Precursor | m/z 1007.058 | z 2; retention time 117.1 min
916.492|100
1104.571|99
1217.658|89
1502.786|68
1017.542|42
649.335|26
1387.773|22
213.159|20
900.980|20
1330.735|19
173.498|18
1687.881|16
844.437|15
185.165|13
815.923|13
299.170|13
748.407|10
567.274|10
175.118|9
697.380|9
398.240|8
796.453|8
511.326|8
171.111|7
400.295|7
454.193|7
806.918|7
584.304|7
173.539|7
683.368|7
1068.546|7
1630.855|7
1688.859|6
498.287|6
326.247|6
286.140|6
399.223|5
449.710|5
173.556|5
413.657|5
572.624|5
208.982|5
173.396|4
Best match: LVIGQN[+0.9840]GILSTPAVSC[+58.0055]IIR
Assignment confidence: 99%
Other contenders: none in contention
Mods: deamidation on N6 and carboxymethylation on C16
Elemental formula: C88H153N23O28S
Calculated mass: 2012.0976 Da
Share of listed intensity explained: 85%
Cleavages seen: 13 of 18
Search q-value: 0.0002
Precursor neutral mass: 2012.101 Da
Peak labels: 171.111 is IG internal | 175.118 is y1 | 185.165 is a2 | 213.159 is b2 | 286.140 is N[+0.9840]GI internal | 299.170 is IGQ internal | 326.247 is b3 | 398.240 is VIGQ internal | 399.223 is N[+0.9840]GIL internal | 511.326 is b5 | 649.335 is y5 | 683.368 is b7 | 748.407 is y6 | 796.453 is b8 | 806.918 is y15-H2O 2+ | 815.923 is y15 2+ | 844.437 is y16 2+ | 900.980 is y17 2+ | 916.492 is y8 | 1017.542 is y9 | 1104.571 is y10 | 1217.658 is y11 | 1330.735 is y12 | 1387.773 is y13 | 1502.786 is y14 | 1630.855 is y15 | 1687.881 is y16

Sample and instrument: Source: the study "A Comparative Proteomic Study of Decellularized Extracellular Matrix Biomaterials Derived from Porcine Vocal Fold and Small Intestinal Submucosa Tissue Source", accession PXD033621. Sample source (organism): Sus scrofa. Sample details: material: vocal fold; treatment: native (not decellularized). Proteins were proteolysed with trypsin. Measurements were performed with Orbitrap Fusion as the instrument.